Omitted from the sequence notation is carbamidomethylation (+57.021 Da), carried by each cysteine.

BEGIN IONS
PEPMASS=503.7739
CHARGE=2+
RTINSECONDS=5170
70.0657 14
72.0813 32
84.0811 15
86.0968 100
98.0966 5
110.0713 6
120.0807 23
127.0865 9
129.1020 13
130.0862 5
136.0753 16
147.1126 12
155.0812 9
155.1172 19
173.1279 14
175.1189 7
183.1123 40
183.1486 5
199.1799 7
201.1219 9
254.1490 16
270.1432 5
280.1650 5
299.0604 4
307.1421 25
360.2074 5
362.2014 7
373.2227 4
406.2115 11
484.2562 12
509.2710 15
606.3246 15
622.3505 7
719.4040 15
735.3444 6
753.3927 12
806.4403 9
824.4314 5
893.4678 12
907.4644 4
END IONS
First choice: [Delta:H(2)C(2)]-VGAFTVVCK
Estimated probability: 0.70
Observed mass: 1005.533 Da
Peak labels:
  183.11 b2
  72.08 imm. V
  307.14 y2
  120.08 imm. F
  155.12 a2
  254.15 b3
  84.08 imm. K-NH3
  606.32 y5
  173.13 internal-TV-CO
  129.10 y1-H2O
  484.26 b5-H2O
  147.11 y1
  753.39 y6
  406.21 y3
  201.12 internal-TV
  98.10 a1
  130.09 y1-NH3
  824.43 y7

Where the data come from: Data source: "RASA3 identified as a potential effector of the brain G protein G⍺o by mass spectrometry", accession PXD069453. The sample was prepared from Mus musculus. Sample conditions: material: whole brain lysate immunoprecipitate; treatment: anti-Gαo IP, GDP; dose: 100 µM nucleotide; extract: gel plug in-gel tryptic digest. The protein sample was treated with trypsin for digestion. What were the spectra measured on? Q Exactive Plus.